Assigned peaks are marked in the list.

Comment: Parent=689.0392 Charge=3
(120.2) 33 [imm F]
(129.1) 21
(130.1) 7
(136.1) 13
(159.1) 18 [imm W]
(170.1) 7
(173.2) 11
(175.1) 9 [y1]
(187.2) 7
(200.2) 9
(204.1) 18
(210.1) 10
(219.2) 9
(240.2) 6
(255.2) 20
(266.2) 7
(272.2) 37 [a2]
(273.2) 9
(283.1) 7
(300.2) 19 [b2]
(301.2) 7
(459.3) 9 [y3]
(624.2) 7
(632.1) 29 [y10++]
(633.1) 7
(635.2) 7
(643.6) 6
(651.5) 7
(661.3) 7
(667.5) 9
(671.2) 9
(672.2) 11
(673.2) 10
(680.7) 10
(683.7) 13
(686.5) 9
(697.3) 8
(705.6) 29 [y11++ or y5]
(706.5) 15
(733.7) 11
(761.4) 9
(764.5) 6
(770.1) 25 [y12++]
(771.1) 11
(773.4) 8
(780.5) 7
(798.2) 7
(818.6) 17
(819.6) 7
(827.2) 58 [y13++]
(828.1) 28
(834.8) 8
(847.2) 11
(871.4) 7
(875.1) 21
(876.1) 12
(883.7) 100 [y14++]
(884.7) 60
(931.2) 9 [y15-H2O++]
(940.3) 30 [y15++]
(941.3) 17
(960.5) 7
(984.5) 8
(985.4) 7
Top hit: WLLNEFPVFITMDKRR, confident
Modified residues: none
Calculated monoisotopic mass: 2064.0979 Da
Precursor mass error: -1.0 ppm
Explained intensity: 41%
Observed mass: 2064.096 Da
Stretches of unproven order: E5-F6, P7-D13, K14-R15

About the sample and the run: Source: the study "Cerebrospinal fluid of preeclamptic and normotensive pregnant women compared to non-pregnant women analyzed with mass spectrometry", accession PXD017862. The biological source of the sample is Homo sapiens. The study asks whether pregnancy-related proteins in cerebrospinal fluid are associated with preeclampsia. CSF collected at spinal anesthesia from preeclamptic women, normotensive pregnant women and non-pregnant women was compared by label-free proteomics. Sample conditions: material: cerebrospinal fluid; clinical group: preeclampsia. The sample was digested using trypsin. Tandem mass spectra were obtained on Orbitrap Fusion Lumos. Fragment masses are of low resolution, good to about 0.5 m/z.